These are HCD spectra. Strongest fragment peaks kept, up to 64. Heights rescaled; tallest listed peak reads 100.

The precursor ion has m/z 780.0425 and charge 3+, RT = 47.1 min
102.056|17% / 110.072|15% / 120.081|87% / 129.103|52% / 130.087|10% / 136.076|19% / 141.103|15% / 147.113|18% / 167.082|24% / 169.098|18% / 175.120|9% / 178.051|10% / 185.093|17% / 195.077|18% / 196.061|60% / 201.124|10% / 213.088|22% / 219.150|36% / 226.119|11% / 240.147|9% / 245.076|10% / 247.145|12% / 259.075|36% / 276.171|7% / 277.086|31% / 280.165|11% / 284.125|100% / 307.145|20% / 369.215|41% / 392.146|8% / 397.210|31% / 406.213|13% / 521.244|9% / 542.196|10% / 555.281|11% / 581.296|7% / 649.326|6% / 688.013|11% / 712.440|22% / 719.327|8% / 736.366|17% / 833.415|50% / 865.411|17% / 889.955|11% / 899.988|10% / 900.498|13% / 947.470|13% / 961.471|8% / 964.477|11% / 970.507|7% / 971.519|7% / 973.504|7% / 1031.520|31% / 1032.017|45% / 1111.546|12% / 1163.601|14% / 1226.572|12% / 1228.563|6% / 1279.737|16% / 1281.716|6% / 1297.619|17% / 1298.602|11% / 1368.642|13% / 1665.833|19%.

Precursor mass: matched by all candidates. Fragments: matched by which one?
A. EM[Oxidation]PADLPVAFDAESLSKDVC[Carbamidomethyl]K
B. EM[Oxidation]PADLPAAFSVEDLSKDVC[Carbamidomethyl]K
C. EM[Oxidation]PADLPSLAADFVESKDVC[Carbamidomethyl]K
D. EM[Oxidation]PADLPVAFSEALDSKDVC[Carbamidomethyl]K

It's C: EM[Oxidation]PADLPSLAADFVESKDVC[Carbamidomethyl]K. Matching the b and y ions to the spectrum gives 12 for A, 13 for B, 18 for C and 13 for D.

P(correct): 0.99
Assigned peaks: 102.056: a1+ | 120.081: F immonium | 129.103: y1-H2O+ | 130.087: y1-NH3+ | 147.113: y1+ | 213.088: b2-CH4SO+ | 259.075: b2-H2O+ | 277.086: b2+ | 284.125: internal PAD | 307.145: y2+ | 369.215: internal PSLA | 397.210: internal PADL | 406.213: y3+ | 521.244: y4+ | 542.196: b5-H2O+ | 555.281: internal PSLAAD | 581.296: internal PADLPS | 649.326: y5+ | 688.013: y19+++ | 736.366: y6+ | 833.415: y15++ | 865.411: y7+ | 889.955: y16++ | 947.470: y17++ | 964.477: y8+ | 1031.520: y19++ | 1032.017: y19++ isotope | 1111.546: y9+ | 1226.572: y10+ | 1297.619: y11+ | 1368.642: y12+ | 1665.833: y15+